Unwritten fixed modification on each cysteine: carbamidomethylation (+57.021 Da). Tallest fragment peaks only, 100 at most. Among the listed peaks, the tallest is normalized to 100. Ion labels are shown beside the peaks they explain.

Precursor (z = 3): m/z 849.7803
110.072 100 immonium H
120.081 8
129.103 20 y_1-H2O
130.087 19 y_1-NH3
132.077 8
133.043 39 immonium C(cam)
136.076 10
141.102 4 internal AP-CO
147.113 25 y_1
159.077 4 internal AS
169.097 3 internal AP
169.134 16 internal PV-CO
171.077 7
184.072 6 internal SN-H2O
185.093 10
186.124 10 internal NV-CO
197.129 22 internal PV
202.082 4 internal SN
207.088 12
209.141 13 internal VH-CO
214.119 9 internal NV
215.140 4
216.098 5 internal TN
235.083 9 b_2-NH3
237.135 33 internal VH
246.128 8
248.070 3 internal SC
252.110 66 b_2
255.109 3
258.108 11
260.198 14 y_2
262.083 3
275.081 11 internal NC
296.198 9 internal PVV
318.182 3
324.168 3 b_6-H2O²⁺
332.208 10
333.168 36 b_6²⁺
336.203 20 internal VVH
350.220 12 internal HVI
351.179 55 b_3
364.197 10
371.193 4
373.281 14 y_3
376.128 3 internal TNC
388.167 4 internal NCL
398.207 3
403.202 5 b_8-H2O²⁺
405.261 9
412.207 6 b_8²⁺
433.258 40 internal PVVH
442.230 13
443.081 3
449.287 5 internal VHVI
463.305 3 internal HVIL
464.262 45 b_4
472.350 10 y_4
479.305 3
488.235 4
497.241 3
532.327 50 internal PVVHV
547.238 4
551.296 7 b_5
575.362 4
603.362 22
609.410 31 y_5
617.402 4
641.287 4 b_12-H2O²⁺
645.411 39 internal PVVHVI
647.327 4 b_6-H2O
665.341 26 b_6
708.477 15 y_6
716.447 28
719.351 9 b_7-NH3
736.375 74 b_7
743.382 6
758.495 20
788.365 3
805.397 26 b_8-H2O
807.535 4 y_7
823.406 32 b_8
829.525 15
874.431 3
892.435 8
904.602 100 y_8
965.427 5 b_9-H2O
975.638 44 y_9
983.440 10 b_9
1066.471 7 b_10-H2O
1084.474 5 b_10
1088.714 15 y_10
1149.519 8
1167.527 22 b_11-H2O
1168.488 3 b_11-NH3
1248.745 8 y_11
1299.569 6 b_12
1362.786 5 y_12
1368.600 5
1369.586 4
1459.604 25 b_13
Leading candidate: HNVISNASCTTNCLAPVVHVILK
Conf.: confident
PTMs: only the fixed ones | Formula: C109H183N33O33S2 | Calculated mass: 2546.3097 Da | Share of listed intensity explained: 82% | Bond coverage: 21 of 22 | Precursor neutral mass: 2546.319 Da

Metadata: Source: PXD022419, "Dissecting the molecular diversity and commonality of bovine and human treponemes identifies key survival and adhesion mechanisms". Conditions of this sample: material: cell pellet. Cleavage enzyme: trypsin. Measurements were performed with Q Exactive as the instrument.